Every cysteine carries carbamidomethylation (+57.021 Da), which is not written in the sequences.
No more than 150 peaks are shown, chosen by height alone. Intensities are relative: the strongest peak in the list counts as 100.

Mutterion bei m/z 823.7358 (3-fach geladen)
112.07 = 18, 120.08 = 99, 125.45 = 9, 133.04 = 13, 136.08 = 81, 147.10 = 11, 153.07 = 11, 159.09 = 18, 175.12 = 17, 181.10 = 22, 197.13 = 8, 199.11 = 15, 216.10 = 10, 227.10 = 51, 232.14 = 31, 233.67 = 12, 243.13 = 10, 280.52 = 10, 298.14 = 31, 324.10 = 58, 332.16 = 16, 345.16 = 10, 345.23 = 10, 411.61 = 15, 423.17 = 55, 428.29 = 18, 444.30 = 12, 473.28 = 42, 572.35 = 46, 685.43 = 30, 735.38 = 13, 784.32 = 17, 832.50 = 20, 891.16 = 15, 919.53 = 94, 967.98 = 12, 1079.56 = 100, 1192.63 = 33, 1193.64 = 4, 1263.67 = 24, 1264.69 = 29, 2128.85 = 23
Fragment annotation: 175.12 y1 +R, 232.14 y2 +G, 345.23 y3 +L, 473.28 y4 +Q, 572.35 y5 +V, 685.43 y6 +L, 832.50 y7 +F, 919.53 y8 +S, 1079.56 y9 +C, 1192.63 y10 +L, 1263.67 y11 +A, 324.10 b2 +YC, 423.17 b3 +V, 199.11 internal-PE-CO, 216.10 internal-NT, 227.10 internal-PE, 298.14 internal-PEA, 345.16 internal-ALC, 120.08 immonium F, 133.04 immonium C(cam), 136.08 immonium Y, 1193.64 y10 13C
Candidate peptides: {"YCVINTDNPEALCSFLVQLGR": "confident"}
Modifications: only the fixed ones
Calculated monoisotopic mass: 2468.1828 Da
Mass error: +1.1 ppm
Explained intensity: 75%
Cleavages seen: 13 of 20
Source protein: DUF2179 domain-containing protein (TPE_0239, S5ZRR8)
Residues: 199-219
Observed mass: 2468.186 Da
Residues whose order the peaks leave open: Y1-C2, I4-E10

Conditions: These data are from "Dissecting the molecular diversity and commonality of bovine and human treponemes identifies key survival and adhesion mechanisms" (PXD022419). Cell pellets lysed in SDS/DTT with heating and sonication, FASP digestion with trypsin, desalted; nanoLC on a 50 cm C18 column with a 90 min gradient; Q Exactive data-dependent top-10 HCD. Recorded for this sample: organism: Treponema pedis; material: cell pellet. Digest: trypsin. Tandem mass spectra were obtained on Q Exactive.